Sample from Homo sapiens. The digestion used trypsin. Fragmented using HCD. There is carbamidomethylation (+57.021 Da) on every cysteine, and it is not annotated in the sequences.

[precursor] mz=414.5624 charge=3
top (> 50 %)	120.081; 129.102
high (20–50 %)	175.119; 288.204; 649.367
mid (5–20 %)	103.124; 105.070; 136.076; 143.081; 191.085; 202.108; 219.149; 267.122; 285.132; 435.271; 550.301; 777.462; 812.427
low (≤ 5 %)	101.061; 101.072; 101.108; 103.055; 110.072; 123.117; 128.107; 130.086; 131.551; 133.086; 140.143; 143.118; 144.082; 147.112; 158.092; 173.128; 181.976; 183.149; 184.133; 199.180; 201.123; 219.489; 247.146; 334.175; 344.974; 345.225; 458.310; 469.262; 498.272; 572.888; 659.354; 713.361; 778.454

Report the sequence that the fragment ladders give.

In neutral form, the 3+ precursor at m/z 414.5624 has a mass of 1240.665 Da.

We read the y series from the C-terminus, starting from water plus a proton (19.018):
y1 175.119: +156.101 = R
y2 288.204: +113.085 = L/I
y3 435.271: +147.067 = F
y4 550.301: +115.030 = D
y5 649.367: +99.066 = V
y6 777.462: +128.095 = K
From the last y ion up to MH+: 464.21 = an unresolved gap

Stepping through the b ions from the N-terminus, beginning from a proton (1.007):
b2 247.146: +246.139 = a gap that may be F + V (this step gives no order)
b3 334.175: +87.029 = S

From b 334.175, y 777.462 and the neutral mass: 131.04 = M

Together the steps give <gap 246.139>SMKVDFLR, with each open stretch written as its mass. L is written for L/I.

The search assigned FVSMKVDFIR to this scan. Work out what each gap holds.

Gap 246.139 -> FV (246.137)
The whole peptide comes to 1240.664 Da, against 1240.665 measured.

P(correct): 0.99
Labelled peaks: 120.081: imm. F | 175.119: y1 | 649.367: y5 | 288.204: y2 | 550.301: y4 | 777.462: y6 | 219.149: a2 | 435.271: y3 | 498.272: y8²⁺ | 334.175: b3 | 247.146: b2 | 158.092: y1-NH3 | 101.108: imm. K